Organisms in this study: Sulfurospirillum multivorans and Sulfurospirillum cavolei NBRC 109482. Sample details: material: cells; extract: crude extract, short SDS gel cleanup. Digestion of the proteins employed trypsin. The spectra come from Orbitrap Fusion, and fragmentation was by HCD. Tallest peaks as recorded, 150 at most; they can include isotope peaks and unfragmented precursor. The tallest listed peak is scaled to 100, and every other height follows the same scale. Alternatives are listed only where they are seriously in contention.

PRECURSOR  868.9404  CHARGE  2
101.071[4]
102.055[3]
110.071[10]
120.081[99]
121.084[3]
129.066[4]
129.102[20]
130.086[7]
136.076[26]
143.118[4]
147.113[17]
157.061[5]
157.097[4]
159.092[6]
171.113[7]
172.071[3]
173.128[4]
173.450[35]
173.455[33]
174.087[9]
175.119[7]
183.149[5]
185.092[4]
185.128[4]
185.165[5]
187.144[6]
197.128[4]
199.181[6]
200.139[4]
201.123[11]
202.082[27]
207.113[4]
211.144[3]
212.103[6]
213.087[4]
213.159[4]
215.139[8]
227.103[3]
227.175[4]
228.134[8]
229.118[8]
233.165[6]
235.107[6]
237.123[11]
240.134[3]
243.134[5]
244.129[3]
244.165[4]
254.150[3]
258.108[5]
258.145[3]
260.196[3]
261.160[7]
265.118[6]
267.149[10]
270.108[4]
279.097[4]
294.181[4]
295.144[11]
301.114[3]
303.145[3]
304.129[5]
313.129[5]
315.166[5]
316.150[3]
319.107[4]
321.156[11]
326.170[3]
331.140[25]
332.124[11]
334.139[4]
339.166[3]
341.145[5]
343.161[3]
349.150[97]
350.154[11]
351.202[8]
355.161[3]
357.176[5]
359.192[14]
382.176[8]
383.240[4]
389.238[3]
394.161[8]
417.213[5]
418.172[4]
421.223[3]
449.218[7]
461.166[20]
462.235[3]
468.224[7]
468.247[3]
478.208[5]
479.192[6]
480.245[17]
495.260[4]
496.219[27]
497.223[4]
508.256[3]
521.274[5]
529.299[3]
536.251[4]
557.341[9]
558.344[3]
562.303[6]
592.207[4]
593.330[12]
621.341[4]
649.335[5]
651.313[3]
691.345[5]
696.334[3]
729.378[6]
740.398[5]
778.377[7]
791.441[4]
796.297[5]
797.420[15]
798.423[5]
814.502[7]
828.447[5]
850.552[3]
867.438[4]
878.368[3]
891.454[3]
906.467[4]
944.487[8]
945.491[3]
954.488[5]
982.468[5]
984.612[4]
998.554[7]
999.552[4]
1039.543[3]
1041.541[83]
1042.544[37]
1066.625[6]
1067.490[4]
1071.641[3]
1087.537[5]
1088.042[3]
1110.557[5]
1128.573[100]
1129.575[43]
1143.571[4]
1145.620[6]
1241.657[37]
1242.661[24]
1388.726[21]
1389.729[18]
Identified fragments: y1 at 147.113, y2 at 294.181, y3 at 351.202, y4 at 480.245, y5 at 593.330, y6 at 740.398, y7 at 797.420, y8 at 944.487, y9 at 1041.541, y9++ at 521.274, y10 at 1128.573, y11 at 1241.657, y12 at 1388.726, b2 at 202.082, b3 at 349.150, b4 at 496.219, b6 at 696.334, y1-H2O at 129.102, y1-NH3 at 130.086, y4-H2O at 462.235, y10-H2O at 1110.557, b3-H2O at 331.140, b3-NH3 at 332.124, b4-H2O at 478.208, b4-NH3 at 479.192, a2 at 174.087, a3 at 321.156, a4 at 468.224, internal SP-CO at 157.097, internal IS-CO at 173.128, internal SP at 185.092, internal IS at 201.123, internal SF-CO at 207.113, internal IE-CO at 215.139, internal FI-CO at 233.165, internal SF at 235.107, internal IE at 243.134, internal FI at 261.160, internal FF-CO at 267.149, internal FF at 295.144, internal EGF at 334.139, internal SFF at 382.176, internal PFGF at 449.218, internal SFFI at 495.260, internal PFGFI at 562.303, internal PFGFIE at 691.345, immonium E at 102.055, immonium F at 120.081, immonium F 13C at 121.084, b3 13C at 350.154, b4 13C at 497.223, y7 13C at 798.423, y8 13C at 945.491, y9 13C at 1042.544, y10 13C at 1129.575, y11 13C at 1242.661, y12 13C at 1389.729
Best candidate: NSFFISPFGFIEGFK
Estimated probability: 99%
Next best: n/a
Monoisotopic mass: 1735.8610 Da; Share of listed intensity explained: 64%; Cleavages seen: 13 of 14; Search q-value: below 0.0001; Species: Sulfurospirillum multivorans